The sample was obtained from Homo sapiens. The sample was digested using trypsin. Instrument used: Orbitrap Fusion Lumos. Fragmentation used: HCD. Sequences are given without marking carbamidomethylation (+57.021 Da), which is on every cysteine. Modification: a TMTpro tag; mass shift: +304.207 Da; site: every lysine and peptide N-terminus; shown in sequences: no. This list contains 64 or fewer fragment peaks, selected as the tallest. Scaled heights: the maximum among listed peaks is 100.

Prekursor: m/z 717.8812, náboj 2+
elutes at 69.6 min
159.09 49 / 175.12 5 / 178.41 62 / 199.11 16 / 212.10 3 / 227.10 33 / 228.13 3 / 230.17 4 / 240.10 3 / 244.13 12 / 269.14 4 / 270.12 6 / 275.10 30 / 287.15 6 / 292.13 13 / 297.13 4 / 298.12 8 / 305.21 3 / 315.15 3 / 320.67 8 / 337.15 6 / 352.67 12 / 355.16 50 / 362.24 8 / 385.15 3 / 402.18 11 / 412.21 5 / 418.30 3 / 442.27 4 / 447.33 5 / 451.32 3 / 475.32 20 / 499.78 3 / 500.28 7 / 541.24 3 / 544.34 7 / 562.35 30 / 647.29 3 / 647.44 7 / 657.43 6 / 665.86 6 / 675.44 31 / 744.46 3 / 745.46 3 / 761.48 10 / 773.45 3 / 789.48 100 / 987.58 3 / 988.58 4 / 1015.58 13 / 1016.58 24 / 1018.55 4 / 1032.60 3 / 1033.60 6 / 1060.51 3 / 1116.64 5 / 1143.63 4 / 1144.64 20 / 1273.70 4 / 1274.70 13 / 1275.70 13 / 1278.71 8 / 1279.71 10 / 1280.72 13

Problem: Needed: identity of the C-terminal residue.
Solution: The residue is serine (S).

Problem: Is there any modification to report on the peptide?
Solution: Modifications to report: none.

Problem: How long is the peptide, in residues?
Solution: 10 residues in total.

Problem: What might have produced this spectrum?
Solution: GISLNPEQWS [0.99]

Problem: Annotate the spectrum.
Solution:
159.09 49 [Imm-W] / 175.12 5 [unassigned] / 178.41 62 [unassigned] / 199.11 16 [unassigned] / 212.10 3 [unassigned] / 227.10 33 [unassigned] / 228.13 3 [unassigned] / 230.17 4 [unassigned] / 240.10 3 [unassigned] / 244.13 12 [unassigned] / 269.14 4 [unassigned] / 270.12 6 [unassigned] / 275.10 30 [unassigned] / 287.15 6 [unassigned] / 292.13 13 [y2] / 297.13 4 [unassigned] / 298.12 8 [unassigned] / 305.21 3 [cleaved tag] / 315.15 3 [unassigned] / 320.67 8 [unassigned] / 337.15 6 [internal PEQ-H2O] / 352.67 12 [unassigned] / 355.16 50 [internal PEQ] / 362.24 8 [b1] / 385.15 3 [unassigned] / 402.18 11 [y3-H2O] / 412.21 5 [unassigned] / 418.30 3 [unassigned] / 442.27 4 [unassigned] / 447.33 5 [a2] / 451.32 3 [unassigned] / 475.32 20 [b2] / 499.78 3 [unassigned] / 500.28 7 [unassigned] / 541.24 3 [internal PEQW] / 544.34 7 [b3-H2O] / 562.35 30 [b3] / 647.29 3 [unassigned] / 647.44 7 [a4] / 657.43 6 [b4-H2O] / 665.86 6 [unassigned] / 675.44 31 [b4] / 744.46 3 [unassigned] / 745.46 3 [unassigned] / 761.48 10 [a5] / 773.45 3 [unassigned] / 789.48 100 [b5] / 987.58 3 [a7] / 988.58 4 [unassigned] / 1015.58 13 [b7] / 1016.58 24 [unassigned] / 1018.55 4 [unassigned] / 1032.60 3 [unassigned] / 1033.60 6 [unassigned] / 1060.51 3 [unassigned] / 1116.64 5 [unassigned] / 1143.63 4 [b8] / 1144.64 20 [unassigned] / 1273.70 4 [unassigned] / 1274.70 13 [unassigned] / 1275.70 13 [unassigned] / 1278.71 8 [unassigned] / 1279.71 10 [unassigned] / 1280.72 13 [unassigned]

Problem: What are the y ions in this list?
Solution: y2.

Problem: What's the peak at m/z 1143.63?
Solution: The signal at m/z 1143.63 corresponds to b8, namely the first 8 residues (GISLNPEQ), charge 1+.

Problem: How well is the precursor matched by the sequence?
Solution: Against the calculated m/z of 717.8810, the error is +0.2 ppm.